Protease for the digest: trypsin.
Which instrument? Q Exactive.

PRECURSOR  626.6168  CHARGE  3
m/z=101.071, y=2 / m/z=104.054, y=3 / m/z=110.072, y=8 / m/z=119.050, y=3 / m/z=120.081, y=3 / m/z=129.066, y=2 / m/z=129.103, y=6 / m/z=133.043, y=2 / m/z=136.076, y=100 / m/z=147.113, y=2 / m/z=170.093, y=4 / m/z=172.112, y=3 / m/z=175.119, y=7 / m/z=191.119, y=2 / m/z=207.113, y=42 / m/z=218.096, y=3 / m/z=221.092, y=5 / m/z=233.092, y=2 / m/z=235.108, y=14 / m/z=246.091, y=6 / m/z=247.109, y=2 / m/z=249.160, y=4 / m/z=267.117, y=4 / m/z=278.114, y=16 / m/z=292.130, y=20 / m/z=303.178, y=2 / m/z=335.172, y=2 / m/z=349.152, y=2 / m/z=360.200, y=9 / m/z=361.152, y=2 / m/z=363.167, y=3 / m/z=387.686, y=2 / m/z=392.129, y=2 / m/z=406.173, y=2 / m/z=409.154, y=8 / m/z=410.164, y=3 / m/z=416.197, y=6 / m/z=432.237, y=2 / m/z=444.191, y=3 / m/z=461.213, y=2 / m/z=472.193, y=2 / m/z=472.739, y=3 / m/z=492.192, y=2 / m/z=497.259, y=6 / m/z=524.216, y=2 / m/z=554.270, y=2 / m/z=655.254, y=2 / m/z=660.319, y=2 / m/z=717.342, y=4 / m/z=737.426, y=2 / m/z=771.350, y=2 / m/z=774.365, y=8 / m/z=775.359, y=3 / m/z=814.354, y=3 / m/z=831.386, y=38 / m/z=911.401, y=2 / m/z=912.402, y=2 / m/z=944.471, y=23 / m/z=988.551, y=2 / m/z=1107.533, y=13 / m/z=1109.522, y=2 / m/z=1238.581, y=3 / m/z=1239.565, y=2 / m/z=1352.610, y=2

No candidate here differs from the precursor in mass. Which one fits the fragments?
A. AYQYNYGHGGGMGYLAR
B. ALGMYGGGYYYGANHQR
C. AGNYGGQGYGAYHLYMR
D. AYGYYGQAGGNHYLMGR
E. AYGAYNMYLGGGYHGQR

Option E: AYGAYNMYLGGGYHGQR.

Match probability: 99%
Ion assignments:
ion	m/z
y1	175.119
y2	303.178
y3	360.200
y4	497.259
y5	660.319
y6	717.342
y7	774.365
y7²⁺	387.686
y8	831.386
y8²⁺	416.197
y9	944.471
y9²⁺	472.739
y10	1107.533
y10²⁺	554.270
y11	1238.581
y12	1352.610
b2	235.108
b3	292.130
b4	363.167
y8-NH3	814.354
a2	207.113
a4	335.172
internal GA	129.066
internal NM-CO	218.096
internal YG	221.092
internal NM	246.091
internal YN	278.114
internal AYN	349.152
internal GAYN	406.173
internal YNM	409.154
imm Q	101.071
imm M	104.054
imm H	110.072
imm Y	136.076